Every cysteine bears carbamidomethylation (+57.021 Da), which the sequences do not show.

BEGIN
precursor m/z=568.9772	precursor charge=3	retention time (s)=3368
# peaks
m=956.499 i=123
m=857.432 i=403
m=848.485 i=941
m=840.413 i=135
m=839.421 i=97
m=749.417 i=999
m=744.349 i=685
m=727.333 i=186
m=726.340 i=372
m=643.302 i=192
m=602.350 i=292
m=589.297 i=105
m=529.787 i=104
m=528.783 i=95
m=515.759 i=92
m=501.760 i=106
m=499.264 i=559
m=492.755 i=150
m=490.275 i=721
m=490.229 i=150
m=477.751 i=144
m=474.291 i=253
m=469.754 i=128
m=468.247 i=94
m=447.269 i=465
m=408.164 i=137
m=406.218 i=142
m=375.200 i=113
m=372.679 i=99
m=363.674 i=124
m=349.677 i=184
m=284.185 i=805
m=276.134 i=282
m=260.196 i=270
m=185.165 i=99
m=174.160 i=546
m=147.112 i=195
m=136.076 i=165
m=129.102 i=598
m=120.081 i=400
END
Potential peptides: {"KVEDGNTLVFQVDIK": "99%"}
Mods: none
Monoisotopic mass: 1703.9094 Da
Precursor mass error: +0.2 ppm
Intensity explained: 58%
Bond coverage: 8 of 14
Species: Candida albicans
Measured neutral mass: 1703.910 Da
Order not shown by the fragments: K1-N6, V12-D13
What each peak is:
147.112 y1
260.196 y2
474.291 y4
602.350 y5
749.417 y6
848.485 y7
643.302 b6
744.349 b7
372.679 b7++
857.432 b8
956.499 b9
129.102 y1-H2O
726.340 b7-H2O
363.674 b7-H2O++
839.421 b8-H2O
840.413 b8-NH3
469.754 b9-H2O++
276.134 internal-FQ
375.200 internal-VFQ
490.229 internal-FQVD
120.081 imm F

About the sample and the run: Material from Candida albicans was analysed. Experimental condition: strain: SC5314; material: biofilm-derived extracellular vesicles; medium: RPMI 1640 with HEPES; time: 48 h biofilm growth. Protease for the digest: trypsin. Data acquired on Q Exactive HF.